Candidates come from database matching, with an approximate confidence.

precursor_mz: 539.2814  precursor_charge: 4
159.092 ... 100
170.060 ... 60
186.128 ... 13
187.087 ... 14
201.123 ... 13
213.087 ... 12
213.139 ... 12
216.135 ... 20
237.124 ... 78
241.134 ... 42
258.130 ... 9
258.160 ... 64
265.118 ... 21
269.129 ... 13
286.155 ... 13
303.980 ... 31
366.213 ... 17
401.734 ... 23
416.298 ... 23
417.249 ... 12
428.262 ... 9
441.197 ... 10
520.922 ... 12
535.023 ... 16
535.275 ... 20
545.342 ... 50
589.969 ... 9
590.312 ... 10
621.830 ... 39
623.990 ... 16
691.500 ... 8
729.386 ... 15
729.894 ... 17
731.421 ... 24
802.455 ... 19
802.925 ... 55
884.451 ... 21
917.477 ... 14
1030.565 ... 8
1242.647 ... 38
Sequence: WVTYFSKPDIDAWELRK (50%); else WVTYFSKPDLDAWELRK (50%)
Neutral mass: 2153.096 Da
Annotated peaks for the leading candidate: 416.298 = y3 | 545.342 = y4 | 731.421 = y5 | 366.213 = y5²⁺ | 802.455 = y6 | 401.734 = y6²⁺ | 917.477 = y7 | 1030.565 = y8 | 1242.647 = y10 | 621.830 = y10²⁺ | 729.386 = y12²⁺ | 802.925 = y13²⁺ | 884.451 = y14²⁺ | 589.969 = y14³⁺ | 286.155 = b2 | 258.160 = a2 | 535.023 = parent-NH3⁴⁺ | 201.123 = internal VT | 213.087 = internal PD | 216.135 = internal SK | 237.124 = internal TY-CO | 265.118 = internal TY | 441.197 = internal PDID | 159.092 = immonium W | 535.275 = parent-NH3⁴⁺ 13C

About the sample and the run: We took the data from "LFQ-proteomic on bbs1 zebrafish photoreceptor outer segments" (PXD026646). Origin (species): Danio rerio. Conditions of this sample: material: photoreceptor outer segments (retina); genotype: wild type sibling; time: adult, 5 months; extract: sucrose gradient enriched outer segments. For digestion, trypsin was used. Fragment spectra were generated by HCD and measured on Q Exactive HF.